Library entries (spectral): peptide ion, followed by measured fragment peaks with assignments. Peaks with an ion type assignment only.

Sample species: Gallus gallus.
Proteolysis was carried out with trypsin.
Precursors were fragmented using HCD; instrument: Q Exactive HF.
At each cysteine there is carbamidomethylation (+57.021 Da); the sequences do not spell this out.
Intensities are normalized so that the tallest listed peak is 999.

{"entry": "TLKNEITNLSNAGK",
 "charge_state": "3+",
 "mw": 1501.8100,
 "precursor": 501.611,
 "mz": [129.102, 130.086, 147.113, 186.124, 187.144, 204.135, 215.139, 275.172, 372.188, 389.214, 457.280, 476.247, 586.321, 589.332, 703.375, 804.425],
 "ab": [999, 213, 416, 142, 592, 478, 184, 183, 139, 141, 107, 470, 402, 254, 255, 198],
 "ann": ["y1-H2O", "y1-NH3", "y1", "y2-H2O", "a2", "y2", "b2", "y3", "y4-NH3", "y4", "b4", "y5", "b5", "y6", "y7", "y8"]}
Confidence: almost certain, 99%

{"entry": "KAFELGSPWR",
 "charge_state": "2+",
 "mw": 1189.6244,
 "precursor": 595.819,
 "mz": [120.081, 129.114, 159.092, 175.119, 182.129, 183.113, 191.118, 200.139, 219.114, 249.123, 277.119, 329.198, 441.225, 458.251, 545.285, 602.303, 715.388, 844.427, 991.501, 1062.534],
 "ab": [790, 154, 221, 644, 212, 258, 196, 349, 132, 144, 226, 189, 280, 232, 121, 845, 716, 467, 999, 787],
 "ann": ["immonium F", "immonium R", "immonium W", "y1", "b2-H2O", "b2-NH3", "AF-CO internal", "b2", "AF internal", "FE-CO internal", "FE internal", "b3-H2O", "y3-NH3", "y3", "y4", "y5", "y6", "y7", "y8", "y9"]}
Confidence: almost certain, 99%

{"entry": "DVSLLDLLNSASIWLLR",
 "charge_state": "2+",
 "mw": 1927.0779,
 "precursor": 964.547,
 "mz": [173.129, 175.119, 187.108, 199.180, 201.123, 215.103, 227.175, 229.119, 284.124, 288.203, 302.134, 342.205, 397.208, 401.287, 415.220, 429.236, 528.306, 587.371, 643.331, 756.414, 787.484, 858.525, 945.551, 1042.576, 1059.595, 1155.646, 1172.681, 1285.761, 1400.792, 1513.873],
 "ab": [262, 391, 431, 129, 417, 420, 120, 124, 803, 156, 531, 235, 647, 166, 232, 323, 143, 347, 188, 143, 254, 262, 358, 145, 999, 116, 657, 302, 687, 272],
 "ann": ["SL-CO internal", "y1", "a2", "LL-CO internal", "SL internal", "b2", "LL internal", "LD internal", "b3-H2O", "y2", "b3", "LLD internal", "b4-H2O", "y3", "b4", "SLLD internal", "b5", "y4", "b6", "b7", "y6", "y7", "y8", "y9-NH3", "y9", "y10-NH3", "y10", "y11", "y12", "y13"]}
Confidence: almost certain, 99%

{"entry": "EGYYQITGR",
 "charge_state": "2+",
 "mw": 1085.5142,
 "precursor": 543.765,
 "mz": [136.076, 158.092, 169.061, 175.119, 333.188, 343.199, 446.269, 574.332, 737.396],
 "ab": [999, 62, 402, 195, 118, 58, 190, 115, 112],
 "ann": ["immonium Y", "y1-NH3", "b2-H2O", "y1", "y3", "QIT internal", "y4", "y5", "y6"]}
Confidence: highly likely, 95%
Other possibilities: EGYYQLTGR [less likely, 5%]

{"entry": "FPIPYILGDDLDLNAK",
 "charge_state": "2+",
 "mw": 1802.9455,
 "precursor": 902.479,
 "mz": [120.081, 129.102, 130.086, 136.076, 147.113, 183.149, 211.145, 217.134, 218.151, 233.129, 245.129, 261.123, 315.167, 332.193, 340.201, 358.214, 374.208, 445.278, 487.293, 560.303, 673.390, 788.418, 960.465, 1073.553, 1186.632, 1349.693, 1429.723, 1446.749, 1559.820],
 "ab": [274, 153, 49, 147, 116, 180, 87, 686, 85, 337, 999, 558, 42, 126, 36, 137, 323, 132, 72, 63, 90, 65, 205, 189, 72, 57, 33, 267, 44],
 "ann": ["immonium F", "y1-H2O", "y1-NH3", "immonium Y", "y1", "PI-CO internal", "PI internal", "a2", "y2", "PY-CO internal", "b2", "PY internal", "y3-NH3", "y3", "b3-H2O", "b3", "IPY internal", "y4", "IPYI internal", "y5", "y6", "y7", "y9", "y10", "y11", "y12", "y13-NH3", "y13", "y14"]}
Confidence: almost certain, 99%